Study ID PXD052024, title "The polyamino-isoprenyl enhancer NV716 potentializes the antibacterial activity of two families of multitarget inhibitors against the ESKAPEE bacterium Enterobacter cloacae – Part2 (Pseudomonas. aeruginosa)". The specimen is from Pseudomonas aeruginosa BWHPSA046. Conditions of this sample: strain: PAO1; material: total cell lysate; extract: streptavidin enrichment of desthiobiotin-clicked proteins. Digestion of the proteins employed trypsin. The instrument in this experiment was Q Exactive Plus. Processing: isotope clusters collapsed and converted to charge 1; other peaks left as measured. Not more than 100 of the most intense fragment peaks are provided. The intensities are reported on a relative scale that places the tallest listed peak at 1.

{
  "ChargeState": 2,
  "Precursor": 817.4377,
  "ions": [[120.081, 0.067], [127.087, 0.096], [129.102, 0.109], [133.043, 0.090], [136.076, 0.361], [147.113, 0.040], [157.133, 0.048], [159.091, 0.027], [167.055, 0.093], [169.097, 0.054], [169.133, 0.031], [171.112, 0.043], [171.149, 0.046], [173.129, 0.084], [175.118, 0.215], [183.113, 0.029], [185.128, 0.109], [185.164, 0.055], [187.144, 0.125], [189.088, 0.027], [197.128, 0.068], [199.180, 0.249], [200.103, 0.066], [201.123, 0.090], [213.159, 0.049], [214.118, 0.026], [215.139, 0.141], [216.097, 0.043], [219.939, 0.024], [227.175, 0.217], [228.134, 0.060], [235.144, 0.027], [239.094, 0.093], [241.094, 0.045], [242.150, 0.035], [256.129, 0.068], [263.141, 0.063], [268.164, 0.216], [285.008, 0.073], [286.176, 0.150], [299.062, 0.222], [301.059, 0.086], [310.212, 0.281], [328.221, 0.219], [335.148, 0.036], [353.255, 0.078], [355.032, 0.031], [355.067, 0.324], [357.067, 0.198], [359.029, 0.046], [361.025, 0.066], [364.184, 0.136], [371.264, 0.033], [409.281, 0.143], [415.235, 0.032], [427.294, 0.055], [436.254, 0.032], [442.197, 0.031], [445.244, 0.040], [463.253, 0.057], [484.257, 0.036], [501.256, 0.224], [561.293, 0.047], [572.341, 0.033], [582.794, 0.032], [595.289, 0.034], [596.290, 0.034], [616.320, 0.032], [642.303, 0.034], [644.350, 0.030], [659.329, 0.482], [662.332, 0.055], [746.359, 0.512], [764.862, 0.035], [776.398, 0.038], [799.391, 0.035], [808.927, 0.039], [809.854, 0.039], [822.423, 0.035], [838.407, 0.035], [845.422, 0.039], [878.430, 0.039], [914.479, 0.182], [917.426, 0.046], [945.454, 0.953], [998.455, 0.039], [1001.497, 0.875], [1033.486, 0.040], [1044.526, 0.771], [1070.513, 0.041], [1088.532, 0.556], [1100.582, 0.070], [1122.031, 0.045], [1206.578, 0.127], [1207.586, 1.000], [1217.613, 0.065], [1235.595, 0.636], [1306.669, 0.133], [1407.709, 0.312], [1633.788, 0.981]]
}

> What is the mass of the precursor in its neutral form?
The neutral mass is 1632.861 Da, from (m/z − 1.00728) × 2.

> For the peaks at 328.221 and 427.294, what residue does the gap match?
Between the peaks lies a gap of 99.073, matching valine (V), for which the residue mass is 99.068.

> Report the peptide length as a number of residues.
14 amino acid residues.

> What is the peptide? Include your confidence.
LITVYVQASPQVC[Carbamidomethyl]R (99%)

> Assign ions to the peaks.
1207.586 = y(10) | 945.454 = y(8) | 1044.526 = y(9) | 746.359 = y(6) | 659.329 = y(5) | 136.076 = imm Y | 1407.709 = y(12) | 310.212 = b(3)-H2O | 199.180 = a(2) | 328.221 = b(3) | 227.175 = b(2) | 175.118 = y(1) | 409.281 = b(4)-H2O | 215.139 = int. IT | 364.184 = int. TVY | 1306.669 = y(11) | 187.144 = int. IT-CO | 201.123 = int. TV | 133.043 = imm C(cam) | 173.129 = int. TV-CO | 197.128 = int. IT-H2O | 256.129 = int. ASP | 200.103 = int. QA | 263.141 = int. VY | 228.134 = int. VQ | 463.253 = int. TVYV | 427.294 = b(4) | 808.927 = precursor-NH3²⁺ | 335.148 = y(2) | 799.391 = y(7)-H2O | 642.303 = y(5)-NH3 | 595.289 = y(10)-H2O²⁺ | 572.341 = b(5)-H2O | 183.113 = int. TV-H2O | 235.144 = int. VY-CO

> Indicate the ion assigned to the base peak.
The ion y(10) accounts for m/z 1207.586: the last 10 residues (YVQASPQVCR), charge 1+.

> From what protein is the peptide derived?
Bifunctional enzyme CysN/CysC (cysNC, O50274), residues 564 to 577.